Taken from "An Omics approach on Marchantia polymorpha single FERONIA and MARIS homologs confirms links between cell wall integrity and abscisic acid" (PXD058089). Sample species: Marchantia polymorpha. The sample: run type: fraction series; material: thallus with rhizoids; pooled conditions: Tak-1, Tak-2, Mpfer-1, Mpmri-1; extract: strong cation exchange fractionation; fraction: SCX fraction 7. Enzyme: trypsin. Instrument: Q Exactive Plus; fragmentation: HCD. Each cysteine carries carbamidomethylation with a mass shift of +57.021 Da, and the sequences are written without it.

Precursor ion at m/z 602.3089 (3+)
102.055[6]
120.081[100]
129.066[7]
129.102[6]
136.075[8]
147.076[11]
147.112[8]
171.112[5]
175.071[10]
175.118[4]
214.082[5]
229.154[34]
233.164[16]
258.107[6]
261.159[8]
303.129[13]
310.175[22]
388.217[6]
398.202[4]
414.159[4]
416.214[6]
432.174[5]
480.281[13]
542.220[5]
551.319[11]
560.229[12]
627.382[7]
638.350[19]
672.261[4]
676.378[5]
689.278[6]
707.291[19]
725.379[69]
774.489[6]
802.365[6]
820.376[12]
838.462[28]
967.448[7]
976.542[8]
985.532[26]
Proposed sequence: SSGAEQFLFISSAGIYK (confidence 0.99)
Monoisotopic mass: 1803.9043 Da
Error: +0.3 ppm
Bond coverage: 13 of 16
Neutral mass: 1803.905 Da
Order not fixed by the main ion series: G3-A4, G14-I15
Fragment ions:
m/z 102.055: E immonium
m/z 120.081: F immonium
m/z 129.066: int GA
m/z 129.102: y1-H2O+
m/z 136.075: Y immonium
m/z 147.076: a2+
m/z 147.112: y1+
m/z 171.112: int GI
m/z 175.071: b2+
m/z 214.082: b3-H2O+
m/z 233.164: int FL-CO
m/z 258.107: int EQ
m/z 261.159: int FL
m/z 303.129: b4+
m/z 310.175: y2+
m/z 414.159: b5-H2O+
m/z 432.174: b5+
m/z 480.281: y4+
m/z 542.220: b6-H2O+
m/z 551.319: y5+
m/z 560.229: b6+
m/z 638.350: y6+
m/z 707.291: b7+
m/z 725.379: y7+
m/z 802.365: b8-H2O+
m/z 820.376: b8+
m/z 838.462: y8+
m/z 967.448: b9+
m/z 985.532: y9+